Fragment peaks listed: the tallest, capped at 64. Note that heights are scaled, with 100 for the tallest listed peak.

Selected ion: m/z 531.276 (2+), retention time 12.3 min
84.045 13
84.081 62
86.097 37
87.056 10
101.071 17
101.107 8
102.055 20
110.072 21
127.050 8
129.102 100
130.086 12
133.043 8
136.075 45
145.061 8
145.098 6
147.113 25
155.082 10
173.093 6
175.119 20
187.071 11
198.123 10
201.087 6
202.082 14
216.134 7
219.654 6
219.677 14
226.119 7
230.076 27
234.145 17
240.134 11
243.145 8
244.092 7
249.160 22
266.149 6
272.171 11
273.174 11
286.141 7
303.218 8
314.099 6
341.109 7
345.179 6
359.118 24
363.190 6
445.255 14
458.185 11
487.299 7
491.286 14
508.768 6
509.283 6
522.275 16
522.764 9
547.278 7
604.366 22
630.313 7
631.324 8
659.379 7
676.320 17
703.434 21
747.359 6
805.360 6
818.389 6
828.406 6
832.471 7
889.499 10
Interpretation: [Carbamidomethyl]-DGEVIKESK (moderate, 80%) or D[Carbamidomethyl]GEVIKESK (very low, 10%)
The site of the modification is ambiguous.
Source protein: Glial fibrillary acidic protein (GFAP, P14136) | Neutral mass: 1060.537 Da
Peak assignments (first sequence):
- 84.05: Imm-E-H2O
- 84.08: Imm-K-NH3
- 86.10: Imm-L/I
- 101.11: Imm-K
- 102.06: Imm-E
- 129.10: y1-H2O+
- 130.09: y1-NH3+
- 145.06: a1+
- 147.11: y1+
- 202.08: a2+
- 216.13: y2-H2O+
- 230.08: b2+
- 234.15: y2+
- 286.14: int. GEV
- 341.11: b3-H2O+
- 345.18: y3-H2O+
- 359.12: b3+
- 363.19: y3+
- 445.26: y8++
- 458.19: b4+
- 491.29: y4+
- 522.28: precursor-H2O++
- 522.76: precursor-NH3++
- 604.37: y5+
- 703.43: y6+
- 828.41: b7+
- 832.47: y7+
- 889.50: y8+

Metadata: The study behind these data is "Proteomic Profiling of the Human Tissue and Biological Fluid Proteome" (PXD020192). The sample is from Homo sapiens. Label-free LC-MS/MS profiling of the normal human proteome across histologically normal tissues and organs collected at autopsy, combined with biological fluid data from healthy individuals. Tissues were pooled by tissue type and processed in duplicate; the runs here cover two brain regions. Conditions of this sample: material: frontal cortex; clinical group: normal. The proteins underwent trypsin digestion. Spectra were recorded on Q Exactive HF using HCD fragmentation.